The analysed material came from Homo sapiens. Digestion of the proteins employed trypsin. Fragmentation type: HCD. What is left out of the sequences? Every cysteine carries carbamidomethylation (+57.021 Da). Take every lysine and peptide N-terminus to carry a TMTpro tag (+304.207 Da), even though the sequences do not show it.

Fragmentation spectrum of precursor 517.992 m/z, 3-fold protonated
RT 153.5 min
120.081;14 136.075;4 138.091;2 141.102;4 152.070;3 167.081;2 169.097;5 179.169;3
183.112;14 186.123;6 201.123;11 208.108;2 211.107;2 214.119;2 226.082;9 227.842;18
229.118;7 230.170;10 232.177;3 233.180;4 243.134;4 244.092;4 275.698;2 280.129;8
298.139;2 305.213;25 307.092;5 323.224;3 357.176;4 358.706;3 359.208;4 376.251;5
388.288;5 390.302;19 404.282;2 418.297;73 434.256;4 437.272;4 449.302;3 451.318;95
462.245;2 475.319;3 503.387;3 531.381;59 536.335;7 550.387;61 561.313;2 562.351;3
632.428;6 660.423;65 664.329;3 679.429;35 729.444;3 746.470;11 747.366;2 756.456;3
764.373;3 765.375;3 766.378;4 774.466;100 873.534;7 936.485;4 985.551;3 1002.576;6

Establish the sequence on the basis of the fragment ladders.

For precursor m/z 517.992 and charge 3+: neutral mass 1550.954 Da.

y ladder as read from the C-terminus, with water plus a proton (19.018) as the base:
y1 451.318: +432.300 = K(+304.21)
y2 550.387: +99.069 = V
y3 679.429: +129.042 = E
MH+ exceeds the last y ion by 872.53, corresponding to a gap, not read here

Beginning at a proton (1.007), read the b ions from the N-terminus:
b1 418.297: +417.290 = L/I with the terminal +304.21
b2 531.381: +113.084 = L/I
b3 660.423: +129.042 = E
b4 774.466: +114.043 = N
b5 873.534: +99.068 = V
b6 1002.576: +129.042 = E
Spacing between the final b ion and MH+ minus water: 531.37 = perhaps K(+304.21) + V (order unknown)

The peptide ILENVEVK is the match, with a theoretical mass of 1550.953 Da. These steps cannot tell L from I.

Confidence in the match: confident
Peaks accounted for: 186.123 int(NV-CO) | 201.123 int(VE-CO) | 211.107 int(VE-H2O) | 214.119 int(NV) | 226.082 int(EN-H2O) | 229.118 int(VE) | 243.134 int(LE) | 244.092 int(EN) | 275.698 y2++ | 305.213 tag ion | 357.176 int(LEN) | 390.302 a1 | 418.297 b1 | 451.318 y1 | 503.387 a2 | 531.381 b2 | 550.387 y2 | 632.428 a3 | 660.423 b3 | 679.429 y3 | 746.470 a4 | 756.456 b4-H2O | 774.466 b4 | 873.534 b5 | 985.551 b6-NH3 | 1002.576 b6